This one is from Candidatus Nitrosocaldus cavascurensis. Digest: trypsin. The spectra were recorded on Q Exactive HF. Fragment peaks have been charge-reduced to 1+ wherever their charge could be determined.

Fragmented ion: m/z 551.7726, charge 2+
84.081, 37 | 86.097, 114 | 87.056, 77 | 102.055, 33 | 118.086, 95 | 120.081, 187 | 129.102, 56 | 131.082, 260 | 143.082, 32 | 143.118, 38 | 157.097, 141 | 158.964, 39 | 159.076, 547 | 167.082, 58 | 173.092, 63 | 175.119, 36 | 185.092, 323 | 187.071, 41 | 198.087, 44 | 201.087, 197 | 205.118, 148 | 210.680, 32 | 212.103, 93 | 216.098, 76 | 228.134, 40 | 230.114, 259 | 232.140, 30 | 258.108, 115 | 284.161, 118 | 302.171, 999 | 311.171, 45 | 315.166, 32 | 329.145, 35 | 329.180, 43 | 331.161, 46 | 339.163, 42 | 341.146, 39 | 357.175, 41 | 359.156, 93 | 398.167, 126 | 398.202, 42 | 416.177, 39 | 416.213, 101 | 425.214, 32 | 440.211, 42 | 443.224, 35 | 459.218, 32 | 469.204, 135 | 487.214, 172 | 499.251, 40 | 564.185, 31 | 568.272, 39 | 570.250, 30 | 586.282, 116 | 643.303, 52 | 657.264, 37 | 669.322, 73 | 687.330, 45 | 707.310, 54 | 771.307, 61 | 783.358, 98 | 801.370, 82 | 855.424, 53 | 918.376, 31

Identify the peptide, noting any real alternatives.
1. SAAEGAVTNPSV | confident

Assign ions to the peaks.
118.086 is y1; 205.118 is y2; 302.171 is y3; 416.213 is y4; 159.076 is b2; 230.114 is b3; 359.156 is b4; 416.177 is b5; 487.214 is b6; 586.282 is b7; 687.330 is b8; 801.370 is b9; 284.161 is y3-H2O; 398.202 is y4-H2O; 499.251 is y5-H2O; 855.424 is y9-H2O; 212.103 is b3-H2O; 341.146 is b4-H2O; 398.167 is b5-H2O; 469.204 is b6-H2O; 568.272 is b7-H2O; 669.322 is b8-H2O; 783.358 is b9-H2O; 131.082 is a2; 331.161 is a4; 459.218 is a6; 143.082 is int. AA; 157.097 is int. PS-CO; 167.082 is int. PS-H2O; 173.092 is int. AE-CO; 185.092 is int. PS; 187.071 is int. EG; 198.087 is int. TN-H2O; 201.087 is int. AE; 216.098 is int. TN; 228.134 is int. GAV; 258.108 is int. AEG; 315.166 is int. VTN; 329.145 is int. AAEG; 329.180 is int. GAVT; 357.175 is int. EGAV; 87.056 is immonium N; 102.055 is immonium E

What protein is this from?
Dihydroxy-acid dehydratase (ilvD, A0A2K5ARQ3), residues 559 to 570.

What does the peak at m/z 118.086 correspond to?
The peak at m/z 118.086 belongs to y1, i.e. the last residue (V), charge 1+.